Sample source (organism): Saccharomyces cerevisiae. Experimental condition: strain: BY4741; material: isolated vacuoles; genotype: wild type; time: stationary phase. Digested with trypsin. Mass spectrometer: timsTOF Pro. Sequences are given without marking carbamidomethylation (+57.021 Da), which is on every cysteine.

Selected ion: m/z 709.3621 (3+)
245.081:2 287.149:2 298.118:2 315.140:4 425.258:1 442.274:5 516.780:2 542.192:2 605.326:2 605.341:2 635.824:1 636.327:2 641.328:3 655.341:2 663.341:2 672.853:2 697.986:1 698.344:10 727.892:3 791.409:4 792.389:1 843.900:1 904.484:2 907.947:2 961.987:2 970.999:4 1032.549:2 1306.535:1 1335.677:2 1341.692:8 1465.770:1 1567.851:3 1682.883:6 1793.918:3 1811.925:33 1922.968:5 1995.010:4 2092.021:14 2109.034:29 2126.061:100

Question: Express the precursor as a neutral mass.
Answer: 2125.064 Da, from (m/z − 1.00728) × 3.

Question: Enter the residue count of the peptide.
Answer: It has 18 residues.

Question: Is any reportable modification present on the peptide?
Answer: Negative.

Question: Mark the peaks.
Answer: a2+ at 287.15, b2-NH3+ at 298.12, b2+ at 315.14, y4-NH3+ at 425.26, y4+ at 442.27, y9++ at 516.78, b4-NH3+ at 542.19, y5+ at 605.34, y11++ at 635.82, y11++ M+1 at 636.33, y13++ at 727.89, y7+ at 791.41, y8+ at 904.48, y17-NH3++ at 961.99, y9+ at 1032.55, b11+ at 1335.68, y12+ at 1341.69, y14+ at 1567.85, y15+ at 1682.88, y16-H2O+ at 1793.92, y16+ at 1811.93, y17-NH3+ at 1922.97, p+ at 2126.06

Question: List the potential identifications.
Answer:
* WQEDLIATHQLGEYPLGR (prob. 99%)